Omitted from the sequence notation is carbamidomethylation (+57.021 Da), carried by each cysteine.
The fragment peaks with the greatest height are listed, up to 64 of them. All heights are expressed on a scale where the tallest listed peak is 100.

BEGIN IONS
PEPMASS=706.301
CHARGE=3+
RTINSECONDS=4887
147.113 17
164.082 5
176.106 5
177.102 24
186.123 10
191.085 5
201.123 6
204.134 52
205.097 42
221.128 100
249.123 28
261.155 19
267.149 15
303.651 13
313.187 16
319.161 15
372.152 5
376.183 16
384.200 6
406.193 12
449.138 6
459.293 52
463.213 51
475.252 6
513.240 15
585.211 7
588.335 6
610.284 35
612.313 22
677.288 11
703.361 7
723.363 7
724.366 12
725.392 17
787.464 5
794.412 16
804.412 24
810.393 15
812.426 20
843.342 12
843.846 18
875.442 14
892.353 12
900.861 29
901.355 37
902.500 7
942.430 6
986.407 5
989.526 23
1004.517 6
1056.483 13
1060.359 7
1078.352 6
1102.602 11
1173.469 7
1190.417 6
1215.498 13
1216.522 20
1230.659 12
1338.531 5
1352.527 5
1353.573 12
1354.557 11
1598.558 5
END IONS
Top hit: FGINGSGMHCN(deam)MSLFGSDGK (80%)
Neutral mass: 2115.881 Da
Ions assigned:
204.13,y2
463.21,y5
205.10,b2
610.28,y6
177.10,a2
843.85,y16^2+ 13C
147.11,y1
810.39,y8
319.16,y3
1056.48,y10
1353.57,y12
843.34,y16^2+
406.19,y4
677.29,y12^2+
186.12,y2-H2O
723.36,y7

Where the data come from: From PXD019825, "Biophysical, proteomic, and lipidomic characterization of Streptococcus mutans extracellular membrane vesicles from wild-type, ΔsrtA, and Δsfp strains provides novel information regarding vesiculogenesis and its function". The material is from Streptococcus mutans serotype C. The sample: material: cytoplasmic membrane; medium: Terleckyj defined medium; genotype: sfp deletion. Enzyme used for proteolysis: trypsin. Measurements were performed with Q Exactive HF as the instrument.